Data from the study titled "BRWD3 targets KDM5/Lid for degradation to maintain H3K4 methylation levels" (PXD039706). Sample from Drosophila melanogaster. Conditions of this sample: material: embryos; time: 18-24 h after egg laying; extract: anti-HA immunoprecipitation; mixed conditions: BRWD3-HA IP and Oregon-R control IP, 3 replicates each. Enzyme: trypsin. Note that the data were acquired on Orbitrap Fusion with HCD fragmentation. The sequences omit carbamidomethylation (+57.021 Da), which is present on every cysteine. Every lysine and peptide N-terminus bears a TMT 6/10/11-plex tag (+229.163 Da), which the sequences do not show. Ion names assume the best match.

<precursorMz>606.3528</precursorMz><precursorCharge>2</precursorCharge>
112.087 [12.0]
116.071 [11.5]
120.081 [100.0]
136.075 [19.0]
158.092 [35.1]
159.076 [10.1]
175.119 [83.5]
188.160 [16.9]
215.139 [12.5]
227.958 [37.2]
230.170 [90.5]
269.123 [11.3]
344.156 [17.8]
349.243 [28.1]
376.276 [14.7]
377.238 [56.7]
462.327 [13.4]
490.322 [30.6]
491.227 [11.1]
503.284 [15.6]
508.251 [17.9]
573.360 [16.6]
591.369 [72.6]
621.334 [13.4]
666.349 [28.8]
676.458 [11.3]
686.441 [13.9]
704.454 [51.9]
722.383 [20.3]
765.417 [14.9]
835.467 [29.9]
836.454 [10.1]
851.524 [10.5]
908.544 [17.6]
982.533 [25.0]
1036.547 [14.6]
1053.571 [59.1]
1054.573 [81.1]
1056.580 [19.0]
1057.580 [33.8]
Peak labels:
ion	m/z
y1+	175.119
y4+	508.251
y5+	621.334
y6+	722.383
y7+	835.467
b1+	377.238
b2+	490.322
b3+	591.369
b4+	704.454
b5+	851.524
b6+	908.544
y1-NH3+	158.092
y3-NH3+	344.156
y4-NH3+	491.227
b3-H2O+	573.360
b4-H2O+	686.441
a1+	349.243
a2+	462.327
a4+	676.458
int LT	215.139
imm(R-NH3)	112.087
imm(F)	120.081
intact tag	230.170
Best candidate: FLTLFGER
Certainty: 0.99
Calculated monoisotopic mass: 1210.6913 Da
Precursor error: -0.2 ppm
Bonds covered: 7 of 7
Source protein: Myosin regulatory light chain sqh (sqh, P40423)
Peptide ends: one end was not made by the enzyme
Order not fixed by the main ion series: none